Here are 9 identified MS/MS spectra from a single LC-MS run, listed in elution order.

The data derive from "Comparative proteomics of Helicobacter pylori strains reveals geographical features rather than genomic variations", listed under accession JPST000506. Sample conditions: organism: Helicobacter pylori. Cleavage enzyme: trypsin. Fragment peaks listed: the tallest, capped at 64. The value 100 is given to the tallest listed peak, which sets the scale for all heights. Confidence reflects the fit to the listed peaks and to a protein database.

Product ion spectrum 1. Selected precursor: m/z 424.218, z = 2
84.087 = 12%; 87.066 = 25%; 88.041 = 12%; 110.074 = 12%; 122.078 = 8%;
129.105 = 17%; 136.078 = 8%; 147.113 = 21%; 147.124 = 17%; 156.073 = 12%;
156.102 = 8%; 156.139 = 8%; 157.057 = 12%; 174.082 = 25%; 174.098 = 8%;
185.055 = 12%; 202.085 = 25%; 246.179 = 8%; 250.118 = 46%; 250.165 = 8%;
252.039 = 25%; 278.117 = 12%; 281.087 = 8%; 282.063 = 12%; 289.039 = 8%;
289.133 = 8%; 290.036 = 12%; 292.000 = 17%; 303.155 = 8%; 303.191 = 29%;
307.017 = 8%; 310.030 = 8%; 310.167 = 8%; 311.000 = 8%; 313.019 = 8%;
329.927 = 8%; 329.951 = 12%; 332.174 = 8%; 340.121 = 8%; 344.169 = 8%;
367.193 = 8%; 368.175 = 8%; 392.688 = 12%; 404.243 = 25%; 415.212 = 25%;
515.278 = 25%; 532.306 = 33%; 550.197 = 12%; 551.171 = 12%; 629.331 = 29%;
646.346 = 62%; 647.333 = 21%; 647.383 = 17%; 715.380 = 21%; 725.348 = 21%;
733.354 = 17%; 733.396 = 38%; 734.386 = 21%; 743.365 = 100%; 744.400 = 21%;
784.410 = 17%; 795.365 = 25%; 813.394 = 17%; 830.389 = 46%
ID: NSNQTGVK [99%]
Interpreted peaks:
| m/z | ion |
|---|---|
| 129.105 | y1-H2O |
| 147.113 | y1 |
| 174.082 | a2 |
| 185.055 | b2-NH3 |
| 202.085 | b2 |
| 246.179 | y2 |
| 303.191 | y3 |
| 367.193 | y7++ |
| 404.243 | y4 |
| 415.212 | precursor-H2O++ |
| 515.278 | y5-NH3 |
| 532.306 | y5 |
| 629.331 | y6-NH3 |
| 646.346 | y6 |
| 715.380 | y7-H2O |
| 733.396 | y7 |

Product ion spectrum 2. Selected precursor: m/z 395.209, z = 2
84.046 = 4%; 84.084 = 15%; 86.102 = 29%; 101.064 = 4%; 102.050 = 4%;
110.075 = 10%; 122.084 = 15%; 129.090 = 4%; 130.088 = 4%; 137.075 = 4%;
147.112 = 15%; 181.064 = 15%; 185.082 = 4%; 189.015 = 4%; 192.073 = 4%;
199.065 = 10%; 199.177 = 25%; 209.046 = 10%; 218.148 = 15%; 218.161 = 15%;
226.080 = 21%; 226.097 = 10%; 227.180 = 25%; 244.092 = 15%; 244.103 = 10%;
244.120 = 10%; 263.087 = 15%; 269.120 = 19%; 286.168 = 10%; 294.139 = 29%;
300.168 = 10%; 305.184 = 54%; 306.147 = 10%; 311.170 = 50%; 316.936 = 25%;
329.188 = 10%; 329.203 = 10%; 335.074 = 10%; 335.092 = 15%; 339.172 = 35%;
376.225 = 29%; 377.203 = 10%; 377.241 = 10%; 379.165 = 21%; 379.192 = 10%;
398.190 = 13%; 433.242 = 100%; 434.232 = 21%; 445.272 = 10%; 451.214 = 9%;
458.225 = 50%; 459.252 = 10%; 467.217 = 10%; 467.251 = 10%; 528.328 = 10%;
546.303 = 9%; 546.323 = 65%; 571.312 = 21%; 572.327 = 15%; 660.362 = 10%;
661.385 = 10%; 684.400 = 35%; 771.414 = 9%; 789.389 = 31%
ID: ENLGASAK [99%]
Interpreted peaks:
| m/z | ion |
|---|---|
| 84.046 | immonium E-H2O |
| 130.088 | y1-NH3 |
| 147.112 | y1 |
| 218.148 | y2 |
| 226.080 | b2-H2O |
| 244.092 | b2 |
| 305.184 | y3 |
| 329.188 | a3 |
| 339.172 | b3-H2O |
| 376.225 | y4 |
| 433.242 | y5 |
| 467.217 | b5-H2O |
| 546.323 | y6 |
| 660.362 | y7 |

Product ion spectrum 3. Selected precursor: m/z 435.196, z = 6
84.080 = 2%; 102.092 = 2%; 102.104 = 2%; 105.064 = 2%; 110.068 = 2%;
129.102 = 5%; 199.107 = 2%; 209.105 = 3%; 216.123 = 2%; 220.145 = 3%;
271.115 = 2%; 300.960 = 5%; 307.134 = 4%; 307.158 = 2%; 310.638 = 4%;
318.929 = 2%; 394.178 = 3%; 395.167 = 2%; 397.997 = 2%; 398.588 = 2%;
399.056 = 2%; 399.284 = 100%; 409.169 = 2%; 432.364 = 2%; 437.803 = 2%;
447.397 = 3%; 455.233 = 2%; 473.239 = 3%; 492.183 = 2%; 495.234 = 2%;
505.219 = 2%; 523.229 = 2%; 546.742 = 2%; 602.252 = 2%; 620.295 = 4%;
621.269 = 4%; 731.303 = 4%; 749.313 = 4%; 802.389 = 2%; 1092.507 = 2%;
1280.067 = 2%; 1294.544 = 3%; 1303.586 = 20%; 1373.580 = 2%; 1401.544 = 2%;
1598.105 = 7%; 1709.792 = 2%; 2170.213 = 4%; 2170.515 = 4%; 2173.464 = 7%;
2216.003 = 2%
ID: MKDEHNQEHDHLSQKEPESC(cam)K [90%]
Interpreted peaks:
| m/z | ion |
|---|---|
| 84.080 | immonium K-NH3 |
| 129.102 | y1-H2O |
| 307.134 | y2 |
| 310.638 | y5++ |
| 394.178 | y3 |
| 432.364 | precursor-NH3^6 |
| 505.219 | y4-H2O |
| 523.229 | y4 |
| 546.742 | y9++ |
| 602.252 | y5-H2O |
| 620.295 | y5 |
| 731.303 | y6-H2O |
| 749.313 | y6 |
| 1092.507 | y9 |
| 1303.586 | precursor++ |
| 1373.580 | a11 |
| 1401.544 | b11 |

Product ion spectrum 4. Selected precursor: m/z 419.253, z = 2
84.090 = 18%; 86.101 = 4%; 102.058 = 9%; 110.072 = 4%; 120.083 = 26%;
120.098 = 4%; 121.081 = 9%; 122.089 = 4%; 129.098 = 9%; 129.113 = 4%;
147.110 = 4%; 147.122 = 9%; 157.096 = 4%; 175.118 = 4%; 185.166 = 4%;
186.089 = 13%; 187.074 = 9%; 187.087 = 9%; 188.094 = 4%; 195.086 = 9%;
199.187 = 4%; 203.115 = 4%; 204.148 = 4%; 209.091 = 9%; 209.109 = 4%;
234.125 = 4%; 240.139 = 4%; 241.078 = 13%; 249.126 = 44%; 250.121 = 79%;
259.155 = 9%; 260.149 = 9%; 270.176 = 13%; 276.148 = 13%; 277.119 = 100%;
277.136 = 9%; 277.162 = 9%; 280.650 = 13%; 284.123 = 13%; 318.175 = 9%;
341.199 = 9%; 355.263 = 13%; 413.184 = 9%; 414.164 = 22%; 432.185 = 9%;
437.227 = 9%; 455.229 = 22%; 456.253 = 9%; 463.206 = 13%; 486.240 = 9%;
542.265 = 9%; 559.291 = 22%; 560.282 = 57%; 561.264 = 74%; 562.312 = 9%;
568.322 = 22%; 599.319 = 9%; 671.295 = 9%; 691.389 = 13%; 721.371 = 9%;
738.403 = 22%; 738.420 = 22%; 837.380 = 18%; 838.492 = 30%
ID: VGILHGNK [99%]
Interpreted peaks:
| m/z | ion |
|---|---|
| 110.072 | immonium H |
| 129.098 | a2 |
| 147.110 | y1 |
| 157.096 | b2 |
| 270.176 | b3 |
| 276.148 | y5-NH3++ |
| 318.175 | y3 |
| 341.199 | y6++ |
| 437.227 | y4-H2O |
| 455.229 | y4 |
| 568.322 | y5 |
| 691.389 | b7 |
| 721.371 | y7-NH3 |
| 738.420 | y7 |

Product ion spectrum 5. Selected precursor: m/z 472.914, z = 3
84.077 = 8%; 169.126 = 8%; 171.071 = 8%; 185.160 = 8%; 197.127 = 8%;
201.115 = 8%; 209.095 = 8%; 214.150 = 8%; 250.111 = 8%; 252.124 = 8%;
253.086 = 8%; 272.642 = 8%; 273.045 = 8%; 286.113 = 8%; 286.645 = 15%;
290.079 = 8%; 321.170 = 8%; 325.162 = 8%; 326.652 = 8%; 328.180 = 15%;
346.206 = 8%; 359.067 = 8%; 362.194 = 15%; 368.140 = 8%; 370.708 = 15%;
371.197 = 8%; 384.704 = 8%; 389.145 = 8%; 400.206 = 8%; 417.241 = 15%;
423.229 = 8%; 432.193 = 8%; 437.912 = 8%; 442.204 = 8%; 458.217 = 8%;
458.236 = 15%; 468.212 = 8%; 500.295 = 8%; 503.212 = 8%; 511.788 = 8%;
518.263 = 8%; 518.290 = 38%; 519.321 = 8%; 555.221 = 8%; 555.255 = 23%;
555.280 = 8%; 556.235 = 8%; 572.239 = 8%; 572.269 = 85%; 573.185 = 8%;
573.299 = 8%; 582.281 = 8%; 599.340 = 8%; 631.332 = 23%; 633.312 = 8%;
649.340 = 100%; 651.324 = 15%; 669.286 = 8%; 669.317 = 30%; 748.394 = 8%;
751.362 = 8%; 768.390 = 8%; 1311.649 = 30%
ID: SGANKNPVMTAQAK [98%]
Interpreted peaks:
| m/z | ion |
|---|---|
| 197.127 | int. PV |
| 201.115 | y2-NH3 |
| 286.645 | b6++ |
| 325.162 | y6++ |
| 326.652 | b7-NH3++ |
| 346.206 | y3 |
| 371.197 | int. GANK |
| 384.704 | b8++ |
| 400.206 | y4-NH3 |
| 417.241 | y4 |
| 423.229 | y8++ |
| 432.193 | int. MTAQ |
| 442.204 | int. NPVM |
| 458.236 | b5 |
| 500.295 | y5-H2O |
| 518.290 | y5 |
| 555.255 | b6-NH3 |
| 572.269 | b6 |
| 631.332 | y6-H2O |
| 649.340 | y6 |
| 651.324 | b7-H2O |
| 669.317 | b7 |
| 748.394 | y7 |
| 751.362 | b8-NH3 |
| 768.390 | b8 |
| 1311.649 | y13-H2O |

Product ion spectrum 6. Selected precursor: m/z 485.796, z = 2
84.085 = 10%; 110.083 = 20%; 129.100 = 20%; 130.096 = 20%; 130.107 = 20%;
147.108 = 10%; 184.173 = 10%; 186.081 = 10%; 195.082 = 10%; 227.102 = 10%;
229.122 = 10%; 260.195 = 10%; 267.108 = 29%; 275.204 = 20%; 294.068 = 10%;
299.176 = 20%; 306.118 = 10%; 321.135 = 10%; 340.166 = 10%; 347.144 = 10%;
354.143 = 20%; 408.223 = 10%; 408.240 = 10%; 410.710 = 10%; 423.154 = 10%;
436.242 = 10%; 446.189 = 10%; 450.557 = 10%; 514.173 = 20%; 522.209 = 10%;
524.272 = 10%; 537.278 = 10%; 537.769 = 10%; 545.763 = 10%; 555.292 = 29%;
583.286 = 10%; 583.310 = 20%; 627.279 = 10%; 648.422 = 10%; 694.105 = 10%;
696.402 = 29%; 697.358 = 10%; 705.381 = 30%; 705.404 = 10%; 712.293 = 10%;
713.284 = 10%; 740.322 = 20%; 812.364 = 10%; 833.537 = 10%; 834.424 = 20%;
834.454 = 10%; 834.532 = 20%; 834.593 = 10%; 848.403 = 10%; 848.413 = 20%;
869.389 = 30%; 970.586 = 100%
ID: HGQLFIKK [90%]
Interpreted peaks:
| m/z | ion |
|---|---|
| 129.100 | y1-H2O |
| 147.108 | y1 |
| 195.082 | b2 |
| 275.204 | y2 |
| 306.118 | b3-NH3 |
| 408.240 | a4 |
| 436.242 | b4 |
| 583.310 | b5 |
| 648.422 | y5 |
| 696.402 | b6 |
| 833.537 | y7 |
| 970.586 | precursor |

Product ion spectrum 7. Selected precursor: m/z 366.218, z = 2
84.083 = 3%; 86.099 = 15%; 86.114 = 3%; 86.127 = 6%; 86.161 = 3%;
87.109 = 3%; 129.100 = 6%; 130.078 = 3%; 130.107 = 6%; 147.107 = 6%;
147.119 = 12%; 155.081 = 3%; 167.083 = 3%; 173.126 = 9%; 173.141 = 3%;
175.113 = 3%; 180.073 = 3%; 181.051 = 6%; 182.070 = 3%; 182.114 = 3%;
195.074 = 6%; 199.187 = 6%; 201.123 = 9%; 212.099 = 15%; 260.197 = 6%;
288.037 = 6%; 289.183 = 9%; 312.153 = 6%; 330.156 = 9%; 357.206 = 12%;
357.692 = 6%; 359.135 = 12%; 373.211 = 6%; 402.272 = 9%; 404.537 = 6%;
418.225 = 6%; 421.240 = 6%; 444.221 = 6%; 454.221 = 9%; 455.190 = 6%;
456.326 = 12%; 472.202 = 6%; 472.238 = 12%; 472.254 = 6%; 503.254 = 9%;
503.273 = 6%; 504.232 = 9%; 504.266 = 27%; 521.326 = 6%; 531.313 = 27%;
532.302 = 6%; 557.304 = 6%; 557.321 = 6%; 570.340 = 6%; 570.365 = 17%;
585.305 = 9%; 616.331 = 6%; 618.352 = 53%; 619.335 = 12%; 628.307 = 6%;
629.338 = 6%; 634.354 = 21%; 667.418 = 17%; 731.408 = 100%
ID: LSEIAAK [99%]
Interpreted peaks:
| m/z | ion |
|---|---|
| 84.083 | immonium K-NH3 |
| 86.099 | immonium L/I |
| 129.100 | y1-H2O |
| 147.119 | y1 |
| 173.126 | a2 |
| 201.123 | b2 |
| 289.183 | y3 |
| 312.153 | b3-H2O |
| 330.156 | b3 |
| 357.206 | precursor-H2O++ |
| 357.692 | precursor-NH3++ |
| 402.272 | y4 |
| 531.313 | y5 |
| 557.321 | a6 |
| 585.305 | b6 |
| 618.352 | y6 |

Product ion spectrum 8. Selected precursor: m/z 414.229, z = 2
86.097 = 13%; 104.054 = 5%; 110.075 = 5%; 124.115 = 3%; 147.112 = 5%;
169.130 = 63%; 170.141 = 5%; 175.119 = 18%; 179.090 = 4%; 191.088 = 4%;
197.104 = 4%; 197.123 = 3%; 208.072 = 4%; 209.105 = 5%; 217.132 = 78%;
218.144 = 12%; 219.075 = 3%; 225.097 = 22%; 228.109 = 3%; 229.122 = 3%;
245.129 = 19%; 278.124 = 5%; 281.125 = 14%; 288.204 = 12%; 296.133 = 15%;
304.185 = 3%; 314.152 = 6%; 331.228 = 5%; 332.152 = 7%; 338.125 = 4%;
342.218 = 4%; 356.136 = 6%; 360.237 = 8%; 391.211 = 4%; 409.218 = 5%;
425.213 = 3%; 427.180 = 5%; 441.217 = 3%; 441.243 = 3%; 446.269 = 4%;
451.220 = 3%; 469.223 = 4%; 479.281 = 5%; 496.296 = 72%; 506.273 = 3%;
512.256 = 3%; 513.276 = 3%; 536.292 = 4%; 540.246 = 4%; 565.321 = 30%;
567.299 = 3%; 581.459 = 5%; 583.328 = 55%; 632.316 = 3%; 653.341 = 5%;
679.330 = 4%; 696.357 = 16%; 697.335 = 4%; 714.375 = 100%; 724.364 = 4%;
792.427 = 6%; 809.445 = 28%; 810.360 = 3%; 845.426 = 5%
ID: LMSHALR [99%]
Interpreted peaks:
| m/z | ion |
|---|---|
| 86.097 | immonium L/I |
| 104.054 | immonium M |
| 175.119 | y1 |
| 191.088 | int. MS-CO |
| 197.104 | int. SH-CO |
| 209.105 | int. HA |
| 217.132 | a2 |
| 219.075 | int. MS |
| 225.097 | int. SH |
| 245.129 | b2 |
| 278.124 | int. SHA-H2O |
| 288.204 | y2 |
| 296.133 | int. SHA |
| 314.152 | b3-H2O |
| 332.152 | b3 |
| 338.125 | int. MSH-H2O |
| 342.218 | y3-NH3 |
| 356.136 | int. MSH |
| 409.218 | int. SHAL |
| 427.180 | int. MSHA |
| 451.220 | b4-H2O |
| 469.223 | b4 |
| 479.281 | y4-NH3 |
| 496.296 | y4 |
| 512.256 | a5 |
| 540.246 | b5 |
| 565.321 | y5-H2O |
| 583.328 | y5 |
| 653.341 | b6 |
| 696.357 | y6-H2O |
| 697.335 | y6-NH3 |
| 714.375 | y6 |

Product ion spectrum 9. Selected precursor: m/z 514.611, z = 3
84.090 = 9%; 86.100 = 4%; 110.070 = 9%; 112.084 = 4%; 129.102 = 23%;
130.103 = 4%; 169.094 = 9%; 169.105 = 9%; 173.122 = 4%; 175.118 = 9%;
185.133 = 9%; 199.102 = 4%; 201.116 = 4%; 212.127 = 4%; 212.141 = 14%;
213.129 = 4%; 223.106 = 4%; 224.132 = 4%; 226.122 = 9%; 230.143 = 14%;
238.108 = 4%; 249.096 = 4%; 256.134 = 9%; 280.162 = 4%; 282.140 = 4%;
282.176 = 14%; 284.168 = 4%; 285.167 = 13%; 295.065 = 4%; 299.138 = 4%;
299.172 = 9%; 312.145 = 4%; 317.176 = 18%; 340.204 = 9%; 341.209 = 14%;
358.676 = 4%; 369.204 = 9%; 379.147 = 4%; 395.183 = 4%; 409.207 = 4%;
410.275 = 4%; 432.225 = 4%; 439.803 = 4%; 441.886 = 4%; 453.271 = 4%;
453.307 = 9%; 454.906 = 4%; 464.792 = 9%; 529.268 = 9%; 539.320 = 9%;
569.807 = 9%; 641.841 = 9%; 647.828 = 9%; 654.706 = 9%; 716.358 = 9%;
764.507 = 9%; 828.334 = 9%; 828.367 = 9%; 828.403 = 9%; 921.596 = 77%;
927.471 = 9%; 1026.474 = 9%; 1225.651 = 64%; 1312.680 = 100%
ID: TKSPALVEC(cam)PQRR [90%]
Interpreted peaks:
| m/z | ion |
|---|---|
| 112.084 | immonium R-NH3 |
| 169.094 | int. PA |
| 175.118 | y1 |
| 199.102 | b4-NH3++ |
| 212.141 | b2-H2O |
| 213.129 | b2-NH3 |
| 230.143 | b2 |
| 282.176 | int. PAL |
| 285.167 | int. QR |
| 299.172 | b3-H2O |
| 317.176 | b3 |
| 340.204 | b7-H2O++ |
| 358.676 | y5++ |
| 369.204 | int. SPAL |
| 529.268 | y8++ |
| 539.320 | y4-NH3 |
| 647.828 | y11-H2O++ |
| 716.358 | y5 |
| 828.367 | y6-NH3 |
| 927.471 | y7-NH3 |
| 1225.651 | y10 |
| 1312.680 | y11 |